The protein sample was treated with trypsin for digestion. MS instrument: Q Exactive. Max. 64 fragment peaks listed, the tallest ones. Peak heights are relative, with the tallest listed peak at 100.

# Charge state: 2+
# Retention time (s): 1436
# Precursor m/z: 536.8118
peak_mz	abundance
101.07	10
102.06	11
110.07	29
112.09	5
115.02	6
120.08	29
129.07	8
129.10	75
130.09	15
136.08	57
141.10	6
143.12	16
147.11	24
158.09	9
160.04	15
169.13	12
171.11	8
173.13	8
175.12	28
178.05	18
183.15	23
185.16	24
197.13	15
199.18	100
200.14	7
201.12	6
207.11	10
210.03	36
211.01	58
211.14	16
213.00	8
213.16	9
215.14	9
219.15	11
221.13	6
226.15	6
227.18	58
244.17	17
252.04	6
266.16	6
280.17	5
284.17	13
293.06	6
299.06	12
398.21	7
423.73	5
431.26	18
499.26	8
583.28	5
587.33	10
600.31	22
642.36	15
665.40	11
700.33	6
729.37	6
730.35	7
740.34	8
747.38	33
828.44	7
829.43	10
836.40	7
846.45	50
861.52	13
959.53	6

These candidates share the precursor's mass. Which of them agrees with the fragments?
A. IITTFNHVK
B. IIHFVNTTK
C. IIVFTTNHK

Answer: C

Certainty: high
Annotation: 110.07 immonium H, 120.08 immonium F, 129.10 y1-H2O, 130.09 y1-NH3, 147.11 y1, 199.18 a2, 227.18 b2, 266.16 y2-H2O, 284.17 y2, 398.21 y3, 423.73 y7(2+), 499.26 y4, 583.28 y5-NH3, 600.31 y5, 729.37 y6-H2O, 730.35 y6-NH3, 747.38 y6, 828.44 y7-H2O, 846.45 y7, 959.53 y8